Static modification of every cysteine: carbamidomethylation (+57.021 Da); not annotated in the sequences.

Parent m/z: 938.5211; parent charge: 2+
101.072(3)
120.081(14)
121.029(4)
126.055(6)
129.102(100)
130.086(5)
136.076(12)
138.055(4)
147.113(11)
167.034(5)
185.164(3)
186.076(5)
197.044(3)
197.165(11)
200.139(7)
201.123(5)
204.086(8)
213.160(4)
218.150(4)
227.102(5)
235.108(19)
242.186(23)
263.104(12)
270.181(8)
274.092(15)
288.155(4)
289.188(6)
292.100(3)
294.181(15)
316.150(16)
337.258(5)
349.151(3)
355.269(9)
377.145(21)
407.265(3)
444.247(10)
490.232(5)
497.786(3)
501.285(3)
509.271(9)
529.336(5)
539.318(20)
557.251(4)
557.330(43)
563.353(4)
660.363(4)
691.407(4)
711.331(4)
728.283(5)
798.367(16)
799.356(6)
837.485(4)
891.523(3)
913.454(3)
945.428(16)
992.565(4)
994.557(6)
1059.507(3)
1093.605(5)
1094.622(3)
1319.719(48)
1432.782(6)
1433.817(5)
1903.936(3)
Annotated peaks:
147.113	y1 +K
294.181	y2 +F
407.265	y3 +I
563.353	y5 +GV
691.407	y6 +Q
891.523	y8 +SI
992.565	y9 +T
1093.605	y10 +T
1319.719	y12 +PE
660.363	y12 2+
1432.782	y13 +L
837.485	y15 2+ +IK
316.150	b3 +SDI
444.247	b4 +K
557.330	b5 +L
129.102	y1-H2O
130.086	y1-NH3
539.318	b5-H2O
288.155	a3
529.336	a5
270.181	internal GVI
355.269	internal IKL
101.072	imm(Q)
120.081	imm(F)
Rank 1: SDIKLPETTSIQGVIFK - near certain, 99%
PTMs: none
Molecular formula: C85H142N20O27
Error: -4.1 ppm
Share of listed intensity explained: 55%
Backbone bonds with an ion: 12 of 16
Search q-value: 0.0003

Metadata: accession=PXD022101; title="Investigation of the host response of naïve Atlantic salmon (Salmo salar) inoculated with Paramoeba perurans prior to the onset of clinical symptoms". Material from Salmo salar was analysed. Enzymatic digestion was performed using trypsin. MS2 spectra: HCD, acquired on Q Exactive.